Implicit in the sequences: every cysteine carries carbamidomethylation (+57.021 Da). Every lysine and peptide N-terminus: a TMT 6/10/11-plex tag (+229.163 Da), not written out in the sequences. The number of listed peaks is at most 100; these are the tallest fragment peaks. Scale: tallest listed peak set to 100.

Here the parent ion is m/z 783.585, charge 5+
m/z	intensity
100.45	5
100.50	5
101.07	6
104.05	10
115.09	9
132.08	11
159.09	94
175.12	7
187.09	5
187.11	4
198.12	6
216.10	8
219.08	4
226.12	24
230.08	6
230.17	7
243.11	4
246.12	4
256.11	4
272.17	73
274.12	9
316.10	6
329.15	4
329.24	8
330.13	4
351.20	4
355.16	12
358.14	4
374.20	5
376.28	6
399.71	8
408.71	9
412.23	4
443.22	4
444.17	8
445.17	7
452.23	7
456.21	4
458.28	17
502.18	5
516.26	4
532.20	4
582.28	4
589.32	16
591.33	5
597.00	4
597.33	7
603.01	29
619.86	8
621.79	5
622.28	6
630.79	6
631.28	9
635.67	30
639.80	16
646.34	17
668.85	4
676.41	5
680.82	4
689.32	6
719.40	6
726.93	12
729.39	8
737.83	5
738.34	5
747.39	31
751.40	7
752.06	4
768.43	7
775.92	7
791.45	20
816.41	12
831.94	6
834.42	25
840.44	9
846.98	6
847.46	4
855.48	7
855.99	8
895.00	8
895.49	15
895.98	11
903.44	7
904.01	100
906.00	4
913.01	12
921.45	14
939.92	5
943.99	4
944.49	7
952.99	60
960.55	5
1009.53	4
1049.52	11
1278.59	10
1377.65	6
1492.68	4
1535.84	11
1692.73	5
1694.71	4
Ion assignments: {"y1 +R": 175.12, "y2 +P": 272.17, "y9(2+)": 668.85, "y11(2+) +TL": 775.92, "y12(2+) +E": 840.44, "y14(2+) +PQ": 952.99, "y14(3+)": 635.67, "y15(2+) +I": 1009.53, "b1 +V": 329.24, "b2 +E": 458.28, "b3 +M": 589.32, "b4 +G": 646.34, "b5 +T": 747.39, "b6 +S": 834.42, "b7 +S": 921.45, "b8 +Q": 1049.52, "b10 +ND": 1278.59, "b11 +V": 1377.65, "b12 +D": 1492.68, "y4-H3PO4": 412.23, "y9-H3PO4(2+)": 619.86, "y10-H3PO4(2+)": 676.41, "y11-H3PO4(2+)": 726.93, "y12-H3PO4(2+)": 791.45, "y13-H3PO4(2+)": 855.48, "y14-H3PO4(2+)": 904.01, "y14-H2O(2+)": 943.99, "y14-NH3(2+)": 944.49, "y15-H3PO4(2+)": 960.55, "b5-H2O": 729.39, "b6-H2O": 816.41, "b7-H2O": 903.44, "b14-H2O": 1692.73, "a5": 719.40, "internal PQ-CO": 198.12, "internal SQ": 216.10, "internal MS": 219.08, "internal PQ": 226.12, "internal ND": 230.08, "internal QN": 243.11, "internal SW-CO": 246.12, "internal SW-H2O": 256.11, "internal SW": 274.12, "internal NDV": 329.15, "internal DVD": 330.13, "internal PQE": 355.16, "internal QND": 358.14, "internal NDVD": 444.17, "internal SQND": 445.17, "internal PQET": 456.21, "imm. Q": 101.07, "imm. M": 104.05, "imm. W": 159.09, "cleaved tag": 230.17}
Peptide: VEMGTSSQNDVDMSWIPQETLNQINKAS(ph)PR - 99%
Mods: phosphorylation on S28
Elemental formula: C157[13C]8H268N43[15N]2O58PS2
Calculated monoisotopic mass: 3912.8793 Da
Matched intensity: 71%
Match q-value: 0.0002
From protein: Translocon-associated protein subunit alpha (Ssr1, Q9CY50)
Location: 241-270
Taxon: Mus musculus
Neutral mass: 3912.889 Da
Order not fixed by the main ion series: N9-D10, M13-W15, P17-Q18, T20-L21, N22-S28

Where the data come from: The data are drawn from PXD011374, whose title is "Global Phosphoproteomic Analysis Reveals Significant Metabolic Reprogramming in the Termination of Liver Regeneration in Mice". Organism(s): Mus musculus. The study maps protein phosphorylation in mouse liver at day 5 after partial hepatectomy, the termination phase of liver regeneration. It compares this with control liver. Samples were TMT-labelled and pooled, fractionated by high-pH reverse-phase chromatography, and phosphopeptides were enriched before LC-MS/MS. Liver lysed in 8 M urea, reduced, alkylated and trypsin-digested. Peptides TMT-labelled and pooled, fractionated by high-pH reverse-phase HPLC into 12 fractions, IMAC phosphopeptide enrichment, then LC-MS/MS on a Q Exactive Plus. Sample conditions: material: liver; extract: phosphopeptides (IMAC enrichment). Enzymatic digestion was performed using trypsin. The mass spectrometer used was Q Exactive Plus, with HCD as the fragmentation method.